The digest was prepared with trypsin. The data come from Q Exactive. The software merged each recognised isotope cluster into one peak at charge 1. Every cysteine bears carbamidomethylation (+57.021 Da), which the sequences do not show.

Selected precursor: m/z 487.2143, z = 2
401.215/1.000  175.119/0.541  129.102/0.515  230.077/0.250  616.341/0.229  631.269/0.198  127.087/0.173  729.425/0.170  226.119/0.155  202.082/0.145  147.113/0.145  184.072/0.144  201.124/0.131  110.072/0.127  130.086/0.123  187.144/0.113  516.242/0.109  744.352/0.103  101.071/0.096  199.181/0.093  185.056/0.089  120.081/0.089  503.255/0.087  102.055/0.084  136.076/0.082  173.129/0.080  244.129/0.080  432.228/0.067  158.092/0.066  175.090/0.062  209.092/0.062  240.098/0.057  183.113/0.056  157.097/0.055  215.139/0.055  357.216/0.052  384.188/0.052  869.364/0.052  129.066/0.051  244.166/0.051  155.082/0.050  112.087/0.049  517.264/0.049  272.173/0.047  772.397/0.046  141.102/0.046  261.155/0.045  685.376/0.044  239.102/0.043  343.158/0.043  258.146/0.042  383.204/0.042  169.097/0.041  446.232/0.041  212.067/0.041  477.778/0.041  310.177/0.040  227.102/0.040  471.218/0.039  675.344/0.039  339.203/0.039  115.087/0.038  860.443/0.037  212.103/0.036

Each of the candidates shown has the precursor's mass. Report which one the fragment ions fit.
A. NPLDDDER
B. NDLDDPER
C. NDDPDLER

B
The b and y ions that match come to 2 for A, 7 for B and 3 for C.

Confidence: near certain
Explained peaks: y3 401.215, y1 175.119, b2 230.077, y5 631.269, a2 202.082, y4 516.242, y6 744.352, imm. E 102.055, y1-NH3 158.092, y3-NH3 384.188, imm. R-NH3 112.087, b3 343.158, y3-H2O 383.204, b2-H2O 212.067